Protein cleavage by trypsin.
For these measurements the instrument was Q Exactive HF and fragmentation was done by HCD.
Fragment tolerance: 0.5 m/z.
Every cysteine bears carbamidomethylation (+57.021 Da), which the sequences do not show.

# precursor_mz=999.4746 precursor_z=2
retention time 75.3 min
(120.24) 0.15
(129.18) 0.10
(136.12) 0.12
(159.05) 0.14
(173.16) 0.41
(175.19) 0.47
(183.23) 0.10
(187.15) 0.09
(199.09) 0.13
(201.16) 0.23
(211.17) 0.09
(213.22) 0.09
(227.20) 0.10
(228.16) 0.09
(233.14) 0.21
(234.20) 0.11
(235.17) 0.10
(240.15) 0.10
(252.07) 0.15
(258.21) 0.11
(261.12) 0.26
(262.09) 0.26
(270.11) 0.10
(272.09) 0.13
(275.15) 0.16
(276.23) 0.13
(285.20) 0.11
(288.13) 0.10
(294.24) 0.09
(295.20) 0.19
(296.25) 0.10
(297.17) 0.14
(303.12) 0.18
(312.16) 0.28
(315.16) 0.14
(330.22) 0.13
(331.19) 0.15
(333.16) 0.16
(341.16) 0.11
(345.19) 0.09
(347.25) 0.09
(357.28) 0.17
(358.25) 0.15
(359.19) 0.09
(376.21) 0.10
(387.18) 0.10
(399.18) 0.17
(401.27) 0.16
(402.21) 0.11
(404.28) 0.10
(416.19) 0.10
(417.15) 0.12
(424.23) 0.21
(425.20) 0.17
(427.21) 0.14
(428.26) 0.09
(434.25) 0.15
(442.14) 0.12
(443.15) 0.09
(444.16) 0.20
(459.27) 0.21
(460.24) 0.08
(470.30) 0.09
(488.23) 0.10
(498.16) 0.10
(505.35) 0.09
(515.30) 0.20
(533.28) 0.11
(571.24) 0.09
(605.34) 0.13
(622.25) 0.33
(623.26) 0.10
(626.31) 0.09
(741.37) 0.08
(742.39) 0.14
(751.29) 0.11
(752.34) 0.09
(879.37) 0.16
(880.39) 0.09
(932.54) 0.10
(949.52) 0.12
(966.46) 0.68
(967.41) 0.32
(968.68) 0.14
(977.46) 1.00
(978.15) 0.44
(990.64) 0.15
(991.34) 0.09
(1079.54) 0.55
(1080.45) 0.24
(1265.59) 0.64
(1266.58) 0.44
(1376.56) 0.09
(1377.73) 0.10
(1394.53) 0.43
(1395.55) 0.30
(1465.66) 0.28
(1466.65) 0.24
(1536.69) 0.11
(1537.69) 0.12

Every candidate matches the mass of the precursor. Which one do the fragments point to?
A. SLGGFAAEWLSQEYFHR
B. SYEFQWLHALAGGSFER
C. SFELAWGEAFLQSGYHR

A fits best.

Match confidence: 99%
What each peak is: {"175.19": "y1", "312.16": "y2", "459.27": "y3", "622.25": "y4", "751.29": "y5", "879.37": "y6", "966.46": "y7", "1079.54": "y8", "1265.59": "y9", "1394.53": "y10", "1465.66": "y11", "1536.69": "y12", "201.16": "b2", "258.21": "b3", "315.16": "b4", "533.28": "b6", "1376.56": "b13", "240.15": "b3-18", "297.17": "b4-18", "444.16": "b5-18", "515.30": "b6-18", "173.16": "a2", "434.25": "a5", "505.35": "a6", "990.64": "p-18^2+", "136.12": "imm(Y)", "159.05": "imm(W)", "460.24": "y3 M+1", "623.26": "y4 M+1", "880.39": "y6 M+1", "967.41": "y7 M+1", "1080.45": "y8 M+1", "1266.58": "y9 M+1", "1395.55": "y10 M+1", "1466.65": "y11 M+1", "1537.69": "y12 M+1"}